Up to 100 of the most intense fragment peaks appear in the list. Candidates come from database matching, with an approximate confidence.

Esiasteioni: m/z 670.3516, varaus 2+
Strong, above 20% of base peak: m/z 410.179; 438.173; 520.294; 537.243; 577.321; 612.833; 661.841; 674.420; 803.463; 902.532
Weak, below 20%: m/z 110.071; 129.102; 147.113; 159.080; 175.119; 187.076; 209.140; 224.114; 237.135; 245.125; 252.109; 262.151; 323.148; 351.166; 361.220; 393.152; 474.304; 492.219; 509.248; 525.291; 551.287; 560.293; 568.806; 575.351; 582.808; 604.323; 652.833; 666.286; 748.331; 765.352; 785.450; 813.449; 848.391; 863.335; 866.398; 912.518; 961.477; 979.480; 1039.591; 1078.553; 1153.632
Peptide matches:
* DANHVEVTIVSR (99%)
Mods: none
Theoretical neutral mass: 1338.6892 Da
Mass error: -0.4 ppm
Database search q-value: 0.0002
Precursor neutral mass: 1338.689 Da
Order taken from the database: none
Identified fragments:
* 661.841 = parent-NH3 2+
* 803.463 = y7
* 520.294 = y9 2+
* 902.532 = y8
* 438.173 = b4
* 537.243 = b5
* 410.179 = a4
* 577.321 = y10 2+
* 674.420 = y6
* 612.833 = y11 2+
* 575.351 = y5
* 110.071 = immonium H
* 666.286 = b6
* 1039.591 = y9
* 509.248 = a5
* 568.806 = y10-NH3 2+
* 175.119 = y1
* 361.220 = y3
* 262.151 = y2
* 765.352 = b7
* 252.109 = int. NH
* 237.135 = int. HV
* 474.304 = y4
* 604.323 = y11-NH3 2+
* 848.391 = b8-H2O
* 866.398 = b8
* 245.125 = y2-NH3
* 961.477 = b9-H2O
* 224.114 = int. NH-CO
* 785.450 = y7-H2O
* 209.140 = int. HV-CO
* 1078.553 = b10
* 979.480 = b9
* 323.148 = int. ANH
* 1153.632 = y10
* 748.331 = b7-NH3

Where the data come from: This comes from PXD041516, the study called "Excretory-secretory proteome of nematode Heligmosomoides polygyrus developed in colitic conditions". The origin of the sample is Heligmosomoides polygyrus bakeri. The study compares the excretory-secretory proteins of Heligmosomoides polygyrus bakeri fourth-stage larvae, males and females, that developed in mice with dextran sulphate sodium-induced colitis or in untreated control mice. Larvae were collected six days after infection, cultured by sex, and their secreted proteins identified by LC-MS/MS. The sample: material: excretory-secretory products; time: L4 stage (6 days post infection). Digest: trypsin. Instrument of acquisition: LTQ Orbitrap Elite.